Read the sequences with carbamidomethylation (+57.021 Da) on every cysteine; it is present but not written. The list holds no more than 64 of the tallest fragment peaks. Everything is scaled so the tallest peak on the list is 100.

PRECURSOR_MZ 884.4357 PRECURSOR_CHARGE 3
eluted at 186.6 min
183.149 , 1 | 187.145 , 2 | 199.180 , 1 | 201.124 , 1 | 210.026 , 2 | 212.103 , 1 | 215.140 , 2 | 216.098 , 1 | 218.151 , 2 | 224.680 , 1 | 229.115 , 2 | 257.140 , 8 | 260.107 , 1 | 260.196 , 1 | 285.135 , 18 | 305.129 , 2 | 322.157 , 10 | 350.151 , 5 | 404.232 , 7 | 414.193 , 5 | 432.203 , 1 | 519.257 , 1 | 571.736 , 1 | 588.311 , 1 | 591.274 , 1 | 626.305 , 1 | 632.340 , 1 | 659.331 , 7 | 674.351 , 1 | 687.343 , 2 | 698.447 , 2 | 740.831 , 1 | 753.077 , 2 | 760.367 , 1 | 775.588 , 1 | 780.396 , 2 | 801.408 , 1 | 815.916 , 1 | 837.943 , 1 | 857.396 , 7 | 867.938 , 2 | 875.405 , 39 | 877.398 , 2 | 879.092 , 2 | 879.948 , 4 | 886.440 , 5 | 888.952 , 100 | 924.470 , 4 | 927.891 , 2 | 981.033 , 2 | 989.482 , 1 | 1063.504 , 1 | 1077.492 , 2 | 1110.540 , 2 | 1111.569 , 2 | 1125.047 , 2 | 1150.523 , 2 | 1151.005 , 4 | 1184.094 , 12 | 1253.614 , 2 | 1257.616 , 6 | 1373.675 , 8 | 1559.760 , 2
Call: HFFNITDPRTVFASEQELDWAK (prob. 90%)
Explained intensity: 70%; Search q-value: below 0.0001; Protein: Sideroflexin-2 (Sfxn2, Q925N2); Position in protein: 26-47; Species: Mus musculus
What each peak is:
mz,ion
187.145,IT-CO internal
201.124,y2-NH3
215.140,IT internal
218.151,y2
257.140,a2
285.135,b2
404.232,y3
414.193,b3-H2O
432.203,b3
519.257,y4
632.340,y5
659.331,b5
857.396,b7-H2O
875.405,b7
879.948,y15-H2O++
888.952,y15++
1110.540,y19++
1184.094,y20++
1257.616,y21++

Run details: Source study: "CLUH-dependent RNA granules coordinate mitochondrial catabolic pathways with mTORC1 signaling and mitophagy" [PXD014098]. The sample was sourced from Mus musculus. Sample conditions: material: primary hepatocytes; genotype: liver-specific Cluh knockout. The enzyme used for digestion was trypsin. The mass spectrometer used was Q Exactive, with HCD as the fragmentation method.